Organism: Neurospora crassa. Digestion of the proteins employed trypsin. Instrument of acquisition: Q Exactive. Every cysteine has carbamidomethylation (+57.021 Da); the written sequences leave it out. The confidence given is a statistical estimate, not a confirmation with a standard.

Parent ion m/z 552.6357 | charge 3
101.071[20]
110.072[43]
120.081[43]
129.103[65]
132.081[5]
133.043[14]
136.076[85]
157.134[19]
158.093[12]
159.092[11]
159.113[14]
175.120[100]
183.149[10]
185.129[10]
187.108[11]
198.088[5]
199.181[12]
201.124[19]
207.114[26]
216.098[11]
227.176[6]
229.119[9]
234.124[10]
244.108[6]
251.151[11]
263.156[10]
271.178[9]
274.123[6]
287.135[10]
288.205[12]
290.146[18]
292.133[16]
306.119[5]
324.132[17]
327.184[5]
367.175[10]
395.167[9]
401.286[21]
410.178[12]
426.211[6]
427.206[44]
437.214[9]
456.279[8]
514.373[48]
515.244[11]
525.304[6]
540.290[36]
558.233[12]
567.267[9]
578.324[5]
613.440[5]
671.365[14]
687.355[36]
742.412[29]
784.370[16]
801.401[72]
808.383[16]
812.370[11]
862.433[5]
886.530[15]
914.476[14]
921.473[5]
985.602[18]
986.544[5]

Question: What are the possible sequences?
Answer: KVDLSQAINFLHDR
Reliability: secure, 99%
Could also be: -

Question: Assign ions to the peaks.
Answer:
y1 175.120
y6 801.401
y3 427.206
imm. F 120.081
imm. H 110.072
y5 687.355
y4 540.290
b7 742.412
imm. Q 101.071
LS internal 201.124
AI-CO internal 157.134
y2 290.146
y6-NH3 784.370
b6 671.365
y7 914.476
y1-NH3 158.093
y3-NH3 410.178
LH internal 251.151
SQ internal 216.098
SQA internal 287.135
b5-H2O^2 263.156
AI internal 185.129
DL internal 229.119
b4 456.279
b5-H2O 525.304
SQ-H2O internal 198.088
b6-H2O^2 327.184

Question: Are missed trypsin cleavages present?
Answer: missed=1; after K1.

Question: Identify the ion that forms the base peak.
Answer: m/z 175.120 is y1: the last residue (R), charge 1+.